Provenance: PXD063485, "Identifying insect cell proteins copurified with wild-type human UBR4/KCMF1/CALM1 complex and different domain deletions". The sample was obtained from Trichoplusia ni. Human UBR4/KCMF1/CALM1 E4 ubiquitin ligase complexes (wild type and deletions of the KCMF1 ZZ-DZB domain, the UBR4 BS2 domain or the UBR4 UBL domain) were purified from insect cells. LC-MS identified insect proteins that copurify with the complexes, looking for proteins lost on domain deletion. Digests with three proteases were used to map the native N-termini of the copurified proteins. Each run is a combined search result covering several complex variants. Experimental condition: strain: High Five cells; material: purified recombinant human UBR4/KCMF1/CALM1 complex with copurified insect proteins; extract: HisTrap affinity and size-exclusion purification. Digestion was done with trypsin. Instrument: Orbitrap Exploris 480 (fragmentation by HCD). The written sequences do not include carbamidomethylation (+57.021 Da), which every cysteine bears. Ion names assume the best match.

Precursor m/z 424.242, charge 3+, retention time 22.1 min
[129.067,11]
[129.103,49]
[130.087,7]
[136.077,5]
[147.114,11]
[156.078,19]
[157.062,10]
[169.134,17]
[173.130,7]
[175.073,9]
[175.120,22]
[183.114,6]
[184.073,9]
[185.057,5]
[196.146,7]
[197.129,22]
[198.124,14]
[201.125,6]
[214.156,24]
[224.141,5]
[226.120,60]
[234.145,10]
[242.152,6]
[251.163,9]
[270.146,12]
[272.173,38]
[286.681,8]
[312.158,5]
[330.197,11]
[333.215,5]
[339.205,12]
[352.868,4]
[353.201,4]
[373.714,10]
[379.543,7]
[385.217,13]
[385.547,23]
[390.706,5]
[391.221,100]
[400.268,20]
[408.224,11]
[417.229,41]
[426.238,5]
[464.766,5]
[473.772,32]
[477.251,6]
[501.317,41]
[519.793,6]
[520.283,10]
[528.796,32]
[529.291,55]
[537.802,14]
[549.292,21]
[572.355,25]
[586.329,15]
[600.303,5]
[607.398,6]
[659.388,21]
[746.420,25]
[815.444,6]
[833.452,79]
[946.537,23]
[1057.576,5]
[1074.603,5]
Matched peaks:
175.120 → y1
272.173 → y2
400.268 → y3
501.317 → y4
251.163 → y4^2
572.355 → y5
286.681 → y5^2
659.388 → y6
330.197 → y6^2
746.420 → y7
373.714 → y7^2
833.452 → y8
417.229 → y8^2
946.537 → y9
473.772 → y9^2
1074.603 → y10
537.802 → y10^2
586.329 → y11^2
391.221 → y11^3
197.129 → b2
815.444 → y8-H2O
408.224 → y8-H2O^2
464.766 → y9-H2O^2
1057.576 → y10-NH3
528.796 → y10-H2O^2
529.291 → y10-NH3^2
169.134 → a2
157.062 → internal SS-H2O
173.130 → internal IS-CO
175.073 → internal SS
183.114 → internal IS-H2O
198.124 → internal PQ-CO
201.125 → internal IS
214.156 → internal QI-CO
226.120 → internal PQ
242.152 → internal QI
339.205 → internal PQI
426.238 → internal PQIS
600.303 → internal PQISSS
Putative peptide: VPQISSSATKPR 99%
Modified residues: none
Calculated mass: 1269.7041 Da
Intensity explained: 76%
Bond coverage: 11 of 11
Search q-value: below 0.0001
Taxon: Trichoplusia ni
Residues whose order the peaks leave open: none